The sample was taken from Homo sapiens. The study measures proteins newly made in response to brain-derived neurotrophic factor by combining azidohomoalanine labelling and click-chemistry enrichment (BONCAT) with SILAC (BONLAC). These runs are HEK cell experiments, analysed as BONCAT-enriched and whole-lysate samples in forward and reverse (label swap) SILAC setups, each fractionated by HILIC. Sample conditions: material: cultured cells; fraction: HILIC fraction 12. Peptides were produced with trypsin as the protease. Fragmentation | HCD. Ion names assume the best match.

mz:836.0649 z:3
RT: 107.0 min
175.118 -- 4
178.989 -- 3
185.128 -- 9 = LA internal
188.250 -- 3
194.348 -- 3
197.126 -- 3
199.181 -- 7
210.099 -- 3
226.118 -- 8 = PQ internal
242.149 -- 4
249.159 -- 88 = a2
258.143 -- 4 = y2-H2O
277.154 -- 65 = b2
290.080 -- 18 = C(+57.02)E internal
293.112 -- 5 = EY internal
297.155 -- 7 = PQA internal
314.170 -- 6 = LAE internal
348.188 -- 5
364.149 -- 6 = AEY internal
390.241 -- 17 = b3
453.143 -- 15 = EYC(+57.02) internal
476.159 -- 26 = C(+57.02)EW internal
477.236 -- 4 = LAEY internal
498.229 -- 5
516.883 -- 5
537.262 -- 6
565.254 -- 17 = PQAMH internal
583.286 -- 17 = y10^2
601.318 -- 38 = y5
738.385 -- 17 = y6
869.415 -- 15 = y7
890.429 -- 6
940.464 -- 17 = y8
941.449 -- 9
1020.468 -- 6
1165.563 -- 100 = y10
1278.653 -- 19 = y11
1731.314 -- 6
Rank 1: YLLAEYC(+57.02)EWLPQAMHPDIEK
Posterior probability: 0.90
Alternatives: none
Chemical formula: C115H168N26O33S2
Error: +0.8 ppm
Explained intensity: 87%
Bond coverage: 8 of 19
From protein: Probable ATP-dependent RNA helicase DHX37 (DHX37, Q8IY37)
Organism: Homo sapiens
Order not fixed by the main ion series: Y1-L2, A4-W9, P11-Q12, P16-K20